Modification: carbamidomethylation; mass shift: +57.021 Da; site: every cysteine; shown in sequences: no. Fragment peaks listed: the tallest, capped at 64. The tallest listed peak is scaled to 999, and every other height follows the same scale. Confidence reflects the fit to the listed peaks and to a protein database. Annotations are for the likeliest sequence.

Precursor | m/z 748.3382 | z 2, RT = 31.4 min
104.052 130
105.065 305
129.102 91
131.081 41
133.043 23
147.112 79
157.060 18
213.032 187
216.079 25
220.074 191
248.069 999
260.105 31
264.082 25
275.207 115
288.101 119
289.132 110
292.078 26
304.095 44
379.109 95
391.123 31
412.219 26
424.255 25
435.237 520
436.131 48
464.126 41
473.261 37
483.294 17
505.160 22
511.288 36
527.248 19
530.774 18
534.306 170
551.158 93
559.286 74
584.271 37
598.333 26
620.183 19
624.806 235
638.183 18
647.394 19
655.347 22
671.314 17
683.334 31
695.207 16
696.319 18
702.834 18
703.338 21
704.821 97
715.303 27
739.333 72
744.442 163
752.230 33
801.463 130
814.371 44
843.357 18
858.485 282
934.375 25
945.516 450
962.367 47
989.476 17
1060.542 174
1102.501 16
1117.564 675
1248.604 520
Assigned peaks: 147.11 -> y1 +K; 275.21 -> y2 +K; 435.24 -> y3 +C; 534.31 -> y4 +V; 647.39 -> y5 +L; 744.44 -> y6 +P; 801.46 -> y7 +G; 858.49 -> y8 +G; 945.52 -> y9 +S; 473.26 -> y9^2; 1060.54 -> y10 +D; 530.77 -> y10^2; 1117.56 -> y11 +G; 559.29 -> y11^2; 1248.60 -> y12 +M; 624.81 -> y12^2; 704.82 -> y13^2 +C; 248.07 -> b2 +SC; 379.11 -> b3 +M; 436.13 -> b4 +G; 551.16 -> b5 +D; 638.18 -> b6 +S; 695.21 -> b7 +G; 752.23 -> b8 +G; 962.37 -> b10 +PL; 129.10 -> y1-H2O; 620.18 -> b6-H2O; 220.07 -> a2; 934.38 -> a10; 739.33 -> p-H2O^2; 260.11 -> VC internal; 264.08 -> CM-CO internal; 289.13 -> CK internal; 292.08 -> CM internal; 304.10 -> MGD internal; 464.13 -> CMGD internal; 598.33 -> PLVCK internal; 104.05 -> M immonium; 133.04 -> C(cam) immonium
Best candidate: SCMGDSGGPLVCKK
Reliability: near certain
Mods: only the fixed ones
Elemental formula: C59H102N18O21S3
Explained intensity: 84%
Bonds covered: 13 of 13
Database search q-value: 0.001
Stretches of unproven order: none

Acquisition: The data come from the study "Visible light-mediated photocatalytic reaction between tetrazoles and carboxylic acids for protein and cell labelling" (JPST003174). enzyme=trypsin. Ion dissociation was performed by HCD.